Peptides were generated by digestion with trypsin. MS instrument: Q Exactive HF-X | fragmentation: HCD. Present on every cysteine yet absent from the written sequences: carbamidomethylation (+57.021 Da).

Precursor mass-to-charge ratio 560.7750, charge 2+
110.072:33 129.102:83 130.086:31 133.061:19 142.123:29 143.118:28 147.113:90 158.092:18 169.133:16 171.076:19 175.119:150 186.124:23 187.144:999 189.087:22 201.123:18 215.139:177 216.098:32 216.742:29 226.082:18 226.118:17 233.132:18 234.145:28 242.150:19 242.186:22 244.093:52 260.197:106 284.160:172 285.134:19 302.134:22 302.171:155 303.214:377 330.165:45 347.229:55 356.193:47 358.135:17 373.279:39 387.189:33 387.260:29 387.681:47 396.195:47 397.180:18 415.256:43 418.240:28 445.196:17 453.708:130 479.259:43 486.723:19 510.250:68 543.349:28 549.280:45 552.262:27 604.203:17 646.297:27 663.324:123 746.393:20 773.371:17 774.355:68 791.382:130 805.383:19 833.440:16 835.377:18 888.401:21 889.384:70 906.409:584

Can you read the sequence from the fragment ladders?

The precursor at m/z 560.7750 with charge 2+ has a neutral mass of 1119.535 Da.

y ions: C-terminus first, starting mass water plus a proton (19.018):
y1 175.119: +156.101 = R
y2 303.214: +128.095 = K
y3 418.240: +115.026 = D
y4 549.280: +131.040 = M
y5 663.324: +114.044 = N
y6 791.382: +128.058 = Q
y7 906.409: +115.027 = D
The whole peptide (MH+) lies 214.13 above the last y ion, matching a mass that would fit L/I + T

Stepping through the b ions from the N-terminus, beginning from a proton (1.007):
b2 215.139: +214.132 = a mass that would fit L/I + T
b3 330.165: +115.026 = D

Reading, N- to C-terminus: {214.132}DQNMDKR (unresolved stretches are given as masses).

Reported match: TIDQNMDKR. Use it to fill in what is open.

214.132: TI, 214.132 by calculation
Its calculated mass is 1119.534 Da, and the precursor gives 1119.535.

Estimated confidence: 0.99
Fragment assignments: 158.092 -> y1-NH3, 175.119 -> y1, 187.144 -> a2, 215.139 -> b2, 216.098 -> DQ-CO internal, 244.093 -> DQ internal, 302.171 -> a3, 303.214 -> y2, 330.165 -> b3, 358.135 -> DQN internal, 387.189 -> y6-H2O 2+, 387.681 -> y6-NH3 2+, 396.195 -> y6 2+, 418.240 -> y3, 445.196 -> y7-NH3 2+, 453.708 -> y7 2+, 510.250 -> y8 2+, 549.280 -> y4, 552.262 -> parent-NH3 2+, 646.297 -> y5-NH3, 663.324 -> y5, 773.371 -> y6-H2O, 774.355 -> y6-NH3, 791.382 -> y6, 888.401 -> y7-H2O, 889.384 -> y7-NH3, 906.409 -> y7